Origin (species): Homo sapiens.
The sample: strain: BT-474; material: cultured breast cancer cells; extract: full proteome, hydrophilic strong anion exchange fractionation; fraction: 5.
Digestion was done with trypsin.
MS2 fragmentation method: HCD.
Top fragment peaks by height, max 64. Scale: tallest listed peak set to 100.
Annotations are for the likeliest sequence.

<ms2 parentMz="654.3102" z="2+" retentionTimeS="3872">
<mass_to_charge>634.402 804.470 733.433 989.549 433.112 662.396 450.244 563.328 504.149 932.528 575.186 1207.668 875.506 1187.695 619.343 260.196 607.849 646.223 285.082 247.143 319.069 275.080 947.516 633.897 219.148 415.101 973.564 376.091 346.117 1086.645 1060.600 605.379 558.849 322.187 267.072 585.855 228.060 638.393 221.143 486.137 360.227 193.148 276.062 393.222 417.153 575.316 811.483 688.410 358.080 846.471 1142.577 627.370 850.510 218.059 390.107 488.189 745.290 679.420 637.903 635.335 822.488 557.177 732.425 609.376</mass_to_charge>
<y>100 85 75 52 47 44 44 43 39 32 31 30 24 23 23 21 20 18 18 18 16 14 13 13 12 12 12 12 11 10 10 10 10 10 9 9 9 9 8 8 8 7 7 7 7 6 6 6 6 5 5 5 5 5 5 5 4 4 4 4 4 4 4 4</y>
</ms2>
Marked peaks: y2 +FR at 322.187, y3 +A at 393.222, y4 +G at 450.244, y5 +L at 563.328, y6 +V at 662.396, y7 +A at 733.433, y8 +A at 804.470, y9 +A at 875.506, y10 +G at 932.528, y11 +G at 989.549, b2 +[+43.0058]-DC[+57.0215] at 319.069, b3 +G at 376.091, b4 +G at 433.112, b5 +A at 504.149, b6 +A at 575.186, b7 +A at 646.223, b8 +V at 745.290, b3-H2O at 358.080, b4-H2O at 415.101, b5-H2O at 486.137, b6-H2O at 557.177, internal-C[+57.0215]G at 218.059, internal-C[+57.0215]GG at 275.080, internal-C[+57.0215]GGA at 346.117
Candidates: {"[+43.0058]-DC[+57.0215]GGAAAVLGAFR": "99%"}
PTMs: carbamylation on the N-terminus and carbamidomethylation on C2
Formula: C54H86N18O18S
Calculated monoisotopic mass: 1306.6088 Da
Error: -2.3 ppm
Share of listed intensity explained: 57%
Bonds covered: 10 of 12
From protein: Probable aminopeptidase NPEPL1 (NPEPL1, Q8NDH3)
Organism: Homo sapiens
Residues the ladder does not order: D1-C2, F12-R13